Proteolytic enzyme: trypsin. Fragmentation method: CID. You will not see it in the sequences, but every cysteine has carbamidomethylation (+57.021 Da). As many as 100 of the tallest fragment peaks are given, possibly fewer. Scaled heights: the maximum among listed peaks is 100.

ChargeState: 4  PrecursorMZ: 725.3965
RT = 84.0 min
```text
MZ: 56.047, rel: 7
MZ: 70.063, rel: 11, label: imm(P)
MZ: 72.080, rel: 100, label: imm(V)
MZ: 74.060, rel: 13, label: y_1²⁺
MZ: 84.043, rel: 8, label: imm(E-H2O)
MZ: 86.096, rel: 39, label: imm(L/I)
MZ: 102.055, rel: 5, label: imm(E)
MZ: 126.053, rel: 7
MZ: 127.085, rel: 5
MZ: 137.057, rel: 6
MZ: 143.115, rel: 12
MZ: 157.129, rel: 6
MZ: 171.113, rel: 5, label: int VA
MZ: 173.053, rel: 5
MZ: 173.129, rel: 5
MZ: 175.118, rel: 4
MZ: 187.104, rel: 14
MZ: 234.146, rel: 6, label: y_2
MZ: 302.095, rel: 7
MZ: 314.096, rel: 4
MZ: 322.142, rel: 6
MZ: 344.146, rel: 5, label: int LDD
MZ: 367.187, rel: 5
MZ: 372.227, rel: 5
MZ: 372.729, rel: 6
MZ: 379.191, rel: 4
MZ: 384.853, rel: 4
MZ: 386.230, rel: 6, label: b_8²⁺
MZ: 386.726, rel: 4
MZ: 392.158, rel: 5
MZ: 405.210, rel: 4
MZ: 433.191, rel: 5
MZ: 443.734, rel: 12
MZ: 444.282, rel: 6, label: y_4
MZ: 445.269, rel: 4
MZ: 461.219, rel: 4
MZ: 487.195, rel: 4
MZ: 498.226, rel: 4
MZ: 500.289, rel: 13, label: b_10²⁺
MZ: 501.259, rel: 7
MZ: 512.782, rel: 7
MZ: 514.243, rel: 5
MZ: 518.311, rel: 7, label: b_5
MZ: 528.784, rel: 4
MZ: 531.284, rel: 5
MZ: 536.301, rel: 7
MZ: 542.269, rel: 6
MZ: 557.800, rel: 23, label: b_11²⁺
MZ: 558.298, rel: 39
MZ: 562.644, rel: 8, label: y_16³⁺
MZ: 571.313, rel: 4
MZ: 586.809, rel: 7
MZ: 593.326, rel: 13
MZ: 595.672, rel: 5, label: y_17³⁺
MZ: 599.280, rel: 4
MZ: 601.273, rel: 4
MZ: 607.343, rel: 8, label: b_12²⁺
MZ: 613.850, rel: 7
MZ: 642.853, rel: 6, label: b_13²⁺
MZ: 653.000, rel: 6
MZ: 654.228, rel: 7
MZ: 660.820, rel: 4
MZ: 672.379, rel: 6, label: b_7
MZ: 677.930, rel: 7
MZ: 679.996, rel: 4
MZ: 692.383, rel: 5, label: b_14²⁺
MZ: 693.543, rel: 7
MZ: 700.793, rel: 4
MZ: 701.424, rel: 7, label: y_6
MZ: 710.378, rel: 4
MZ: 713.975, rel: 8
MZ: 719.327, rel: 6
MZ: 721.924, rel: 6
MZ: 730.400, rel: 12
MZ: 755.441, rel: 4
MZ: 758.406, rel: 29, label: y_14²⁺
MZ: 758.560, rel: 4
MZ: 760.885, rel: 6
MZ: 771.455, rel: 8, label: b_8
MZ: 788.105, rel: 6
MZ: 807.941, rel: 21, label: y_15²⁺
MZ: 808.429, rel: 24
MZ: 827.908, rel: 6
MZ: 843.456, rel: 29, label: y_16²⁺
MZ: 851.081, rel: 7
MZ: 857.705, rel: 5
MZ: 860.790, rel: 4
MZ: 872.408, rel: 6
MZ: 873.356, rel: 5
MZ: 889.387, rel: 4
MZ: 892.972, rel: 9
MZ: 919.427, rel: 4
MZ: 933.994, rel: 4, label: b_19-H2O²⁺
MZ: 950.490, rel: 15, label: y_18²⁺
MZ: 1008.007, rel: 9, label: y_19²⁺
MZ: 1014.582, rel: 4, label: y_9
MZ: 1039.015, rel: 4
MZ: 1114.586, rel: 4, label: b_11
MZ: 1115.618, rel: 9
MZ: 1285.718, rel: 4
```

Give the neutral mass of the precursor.
Take the m/z, subtract 1.00728, multiply what remains by 4, and you get 2897.557 Da.

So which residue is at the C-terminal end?
Lysine, written K.

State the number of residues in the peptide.
Length: 28 residues.

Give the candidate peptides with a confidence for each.
#1 IPAHVPGVLDDVAVGDEVTIAETRPLSK	99%

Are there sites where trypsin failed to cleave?
Count: 0.